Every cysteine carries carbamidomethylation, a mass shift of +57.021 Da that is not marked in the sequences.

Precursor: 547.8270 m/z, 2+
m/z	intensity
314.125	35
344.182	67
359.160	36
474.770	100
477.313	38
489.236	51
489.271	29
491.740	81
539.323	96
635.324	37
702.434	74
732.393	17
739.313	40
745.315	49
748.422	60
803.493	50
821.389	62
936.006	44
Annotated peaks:
y6 702.434
y7 +T 803.493
b6 748.422
b8(2+) +VT 474.770
b4-NH3 489.271
prec-NH3(2+) 539.323
internal-TLE 344.182
Sequence: KYTLEIVTK
P(correct): 99%
Modifications: none
Monoisotopic mass: 1093.6383 Da
Precursor mass error: +1.0 ppm
Share of listed intensity explained: 49%
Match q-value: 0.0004
Protein: Hypothetical lipoprotein (Fjoh_1435, A5FK08)
Position in protein: 105-113
Measured neutral mass: 1093.639 Da
Order taken from the database: K1-Y2, L4-I6, V7-T8

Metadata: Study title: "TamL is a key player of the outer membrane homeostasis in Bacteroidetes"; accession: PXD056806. The biological source of the sample is Flavobacterium johnsoniae. Conditions of this sample: medium: CYE medium. The digest was prepared with trypsin. Instrument of acquisition: timsTOF Pro.